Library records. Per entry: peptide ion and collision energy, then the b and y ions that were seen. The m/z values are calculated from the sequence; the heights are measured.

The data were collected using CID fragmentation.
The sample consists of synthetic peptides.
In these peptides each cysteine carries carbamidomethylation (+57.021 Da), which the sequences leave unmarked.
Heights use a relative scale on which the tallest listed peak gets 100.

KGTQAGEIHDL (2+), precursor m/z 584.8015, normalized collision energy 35
(247.129 : 3) y2
(272.148 : 2) b6^2
(287.171 : 1) b3
(342.172 : 1) y6^2
(384.188 : 14) y3
(393.211 : 1) b8^2
(415.230 : 2) b4
(441.719 : 2) y8^2
(461.741 : 40) b9^2
(486.267 : 4) b5
(492.243 : 4) y9^2
(497.272 : 14) y4
(519.254 : 100) b10^2
(520.754 : 5) y10^2
(543.289 : 6) b6
(626.314 : 2) y5
(672.331 : 22) b7
(683.336 : 7) y6
(754.373 : 8) y7
(785.415 : 42) b8
(922.474 : 7) b9
(983.479 : 2) y9
(1040.501 : 10) y10

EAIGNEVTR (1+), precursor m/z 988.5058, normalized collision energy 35
(375.235 : 15) y3
(485.235 : 2) b5
(504.278 : 4) y4
(614.278 : 5) b6
(618.321 : 3) y5
(675.342 : 10) y6
(713.346 : 2) b7
(788.426 : 11) y7
(814.394 : 1) b8
(859.463 : 100) y8

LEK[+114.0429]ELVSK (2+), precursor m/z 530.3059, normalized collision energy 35
(234.145 : 41) y2
(243.134 : 26) b2
(333.213 : 24) y3
(409.243 : 42) y6^2
(446.297 : 22) y4
(457.253 : 1) b7^2
(473.764 : 64) y7^2
(485.272 : 37) b3
(575.340 : 43) y5
(614.314 : 10) b4
(727.398 : 13) b5
(817.478 : 100) y6
(826.467 : 44) b6
(913.499 : 10) b7
(946.520 : 11) y7

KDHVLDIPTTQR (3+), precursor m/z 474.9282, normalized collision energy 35
(175.119 : 1) y1
(202.616 : 3) y3^2
(244.129 : 2) b2
(297.174 : 7) b5^2
(301.666 : 71) y5^2
(303.178 : 2) y2
(354.687 : 26) b6^2
(358.208 : 7) y6^2
(381.188 : 1) b3
(404.225 : 9) y3
(411.229 : 100) b7^2
(459.756 : 12) b8^2
(480.257 : 2) b4
(505.273 : 14) y4
(510.280 : 3) b9^2
(521.798 : 1) y9^2
(593.341 : 2) b5
(602.326 : 67) y5
(647.841 : 1) y11^2
(708.367 : 15) b6
(715.410 : 3) y6
(821.452 : 34) b7
(830.437 : 4) y7

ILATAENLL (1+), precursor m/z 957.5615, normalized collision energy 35
(470.297 : 3) b5
(488.271 : 1) y4
(559.309 : 2) y5
(599.340 : 6) b6
(660.356 : 10) y6
(713.383 : 19) b7
(731.393 : 7) y7
(826.467 : 100) b8
(844.477 : 2) y8

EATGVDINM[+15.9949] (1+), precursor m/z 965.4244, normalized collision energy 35
(280.096 : 16) y2
(393.180 : 16) y3
(458.225 : 6) b5
(508.207 : 60) y4
(573.251 : 17) b6
(607.276 : 9) y5
(664.297 : 39) y6
(686.336 : 94) b7
(765.345 : 100) y7
(800.378 : 34) b8
(836.382 : 3) y8

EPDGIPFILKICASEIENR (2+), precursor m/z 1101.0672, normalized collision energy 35
(418.204 : 2) y3
(512.235 : 4) b5
(531.289 : 6) y4
(660.331 : 3) y5
(723.393 : 2) y12^2
(747.363 : 6) y6
(818.400 : 7) y7
(845.453 : 75) y14^2
(869.440 : 3) b8
(901.995 : 2) y15^2
(930.506 : 100) y16^2
(978.431 : 28) y8
(982.524 : 3) b9
(988.019 : 33) y17^2
(1036.546 : 45) y18^2
(1091.515 : 47) y9
(1219.610 : 22) y10
(1223.703 : 3) b11
(1332.694 : 21) y11
(1383.734 : 1) b12
(1445.778 : 6) y12
(1454.771 : 1) b13
(1592.846 : 2) y13
(1670.846 : 1) b15
(1689.899 : 33) y14
(1783.930 : 1) b16
(1912.973 : 1) b17

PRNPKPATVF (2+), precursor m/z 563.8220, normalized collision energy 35
(166.086 : 6) y1
(254.161 : 7) b2
(265.155 : 6) y2
(297.180 : 2) b5^2
(366.202 : 2) y3
(368.204 : 36) b3
(380.224 : 6) y7^2
(381.224 : 9) b7^2
(431.748 : 18) b8^2
(437.239 : 3) y4
(465.257 : 6) b4
(481.283 : 100) b9^2
(515.296 : 7) y9^2
(534.292 : 26) y5
(593.352 : 46) b5
(690.405 : 2) b6
(759.440 : 8) y7
(761.442 : 18) b7
(862.489 : 7) b8
(873.483 : 3) y8
(961.558 : 11) b9

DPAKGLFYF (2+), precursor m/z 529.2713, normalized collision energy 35
(166.086 : 34) y1
(213.087 : 4) b2
(235.124 : 2) b5^2
(284.124 : 11) b3
(329.150 : 73) y2
(365.200 : 4) b7^2
(412.219 : 14) b4
(423.231 : 7) y7^2
(446.732 : 57) b8^2
(469.241 : 5) b5
(471.758 : 8) y8^2
(476.218 : 25) y3
(582.325 : 36) b6
(589.302 : 2) y4
(646.324 : 11) y5
(729.393 : 96) b7
(774.419 : 8) y6
(845.456 : 11) y7
(892.456 : 100) b8

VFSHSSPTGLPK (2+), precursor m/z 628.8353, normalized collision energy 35
(244.166 : 33) y2
(247.144 : 3) b2
(334.176 : 2) b3
(357.250 : 6) y3
(371.680 : 3) b7^2
(414.271 : 6) y4
(422.203 : 4) b8^2
(462.251 : 36) y9^2
(471.235 : 13) b4
(505.767 : 100) y10^2
(507.256 : 19) b10^2
(515.319 : 4) y5
(555.783 : 12) b11^2
(558.267 : 20) b5
(579.301 : 26) y11^2
(612.372 : 27) y6
(645.299 : 4) b6
(699.404 : 45) y7
(742.352 : 26) b7
(786.436 : 69) y8
(843.400 : 37) b8
(900.421 : 5) b9
(923.495 : 15) y9
(1010.527 : 32) y10
(1013.505 : 78) b10
(1110.558 : 4) b11

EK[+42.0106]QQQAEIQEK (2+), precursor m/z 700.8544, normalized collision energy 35
(276.155 : 27) y2
(300.155 : 10) b2
(342.669 : 1) b5^2
(359.193 : 2) y6^2
(404.214 : 100) y3
(428.214 : 5) b3
(442.709 : 3) b7^2
(487.251 : 2) y8^2
(499.251 : 6) b8^2
(517.298 : 93) y4
(551.280 : 19) y9^2
(556.273 : 7) b4
(627.802 : 2) b10^2
(636.333 : 6) y10^2
(646.341 : 81) y5
(684.331 : 22) b5
(717.378 : 79) y6
(755.368 : 8) b6
(845.436 : 47) y7
(884.411 : 22) b7
(973.495 : 42) y8
(997.495 : 46) b8
(1101.553 : 40) y9
(1125.553 : 20) b9
(1254.596 : 18) b10

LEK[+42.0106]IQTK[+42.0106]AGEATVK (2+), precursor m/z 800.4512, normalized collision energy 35
(243.134 : 2) b2
(246.181 : 2) y2
(347.229 : 8) y3
(413.239 : 63) b3
(418.266 : 15) y4
(423.240 : 1) y8^2
(498.790 : 1) b8^2
(526.324 : 29) b4
(527.301 : 3) b9^2
(547.309 : 8) y5
(591.822 : 1) b10^2
(604.330 : 50) y6
(627.340 : 2) b11^2
(654.382 : 15) b5
(675.367 : 63) y7
(677.864 : 2) b12^2
(679.388 : 60) y12^2
(727.398 : 1) b13^2
(743.909 : 3) y13^2
(755.430 : 11) b6
(845.473 : 32) y8
(925.535 : 25) b7
(946.520 : 64) y9
(996.572 : 23) b8
(1053.594 : 5) b9
(1074.579 : 100) y10
(1182.636 : 13) b10
(1187.663 : 55) y11
(1253.674 : 11) b11
(1354.721 : 7) b12
(1357.769 : 5) y12
(1453.790 : 7) b13

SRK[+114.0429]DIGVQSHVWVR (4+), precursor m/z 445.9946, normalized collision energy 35
(175.119 : 2) y1
(201.107 : 2) b4^3
(244.140 : 7) b2
(274.187 : 3) y2
(280.171 : 3) y4^2
(301.156 : 11) b4^2
(304.500 : 1) y7^3
(337.523 : 3) y8^3
(348.701 : 6) y5^2
(356.530 : 2) y9^3
(357.698 : 34) b5^2
(386.209 : 4) b6^2
(392.217 : 6) y6^2
(394.224 : 12) y10^3
(408.214 : 4) b10^3
(435.743 : 6) b7^2
(456.246 : 7) y7^2
(460.267 : 11) y3
(486.278 : 3) b3
(505.780 : 19) y8^2
(513.279 : 5) y12^3
(534.291 : 100) y9^2
(536.286 : 2) b13^3
(543.289 : 1) b9^2
(559.335 : 7) y4
(565.313 : 1) y13^3
(590.833 : 23) y10^2
(601.305 : 10) b4
(611.818 : 10) b10^2
(648.346 : 2) y11^2
(696.394 : 3) y5
(714.389 : 2) b5
(783.426 : 3) y6